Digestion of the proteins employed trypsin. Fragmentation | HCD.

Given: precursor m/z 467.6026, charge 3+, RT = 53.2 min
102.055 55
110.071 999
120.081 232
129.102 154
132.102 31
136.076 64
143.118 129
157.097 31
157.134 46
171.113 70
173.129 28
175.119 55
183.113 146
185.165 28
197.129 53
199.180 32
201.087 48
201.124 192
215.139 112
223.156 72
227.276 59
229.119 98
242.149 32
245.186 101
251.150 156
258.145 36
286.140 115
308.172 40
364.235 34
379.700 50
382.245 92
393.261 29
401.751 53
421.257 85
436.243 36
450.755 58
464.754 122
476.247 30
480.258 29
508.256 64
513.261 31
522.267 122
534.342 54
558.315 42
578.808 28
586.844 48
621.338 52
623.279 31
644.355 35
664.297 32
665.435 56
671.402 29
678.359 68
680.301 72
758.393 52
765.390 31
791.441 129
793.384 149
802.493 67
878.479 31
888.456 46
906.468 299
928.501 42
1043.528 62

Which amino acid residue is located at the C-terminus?
The residue is leucine or isoleucine (L/I).

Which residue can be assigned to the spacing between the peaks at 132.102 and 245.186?
The interval measures 113.084 and matches leucine or isoleucine (L/I), residue mass 113.084.

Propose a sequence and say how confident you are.
* LDGLAEHGIIHLI, probability 99%

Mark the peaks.
immonium H at 110.071, b9 at 906.468, a2 at 201.124, int IH at 251.150, b8 at 793.384, int GL-28 at 143.118, b3 at 286.140, y2 at 245.186, b2 at 229.119, y3 at 382.245, int HGII at 421.257, int IH-28 at 223.156, int GL at 171.113, y7 at 802.493, y6 at 665.435, immonium E at 102.055, y7^2 at 401.751, int AE at 201.087, y11^2 at 586.844, b9-18 at 888.456, int HGI at 308.172, a3 at 258.145, y12^2 at 644.355, y3-18 at 364.235, int GLA at 242.149, y1 at 132.102, a8 at 765.390, a9 at 878.479, b11^2 at 578.808

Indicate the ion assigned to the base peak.
Assignment for m/z 110.071: immonium H, i.e. the immonium ion of histidine.

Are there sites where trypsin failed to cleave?
None.

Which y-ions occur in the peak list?
y1, y2, y3, y6, y7, y11 and y12.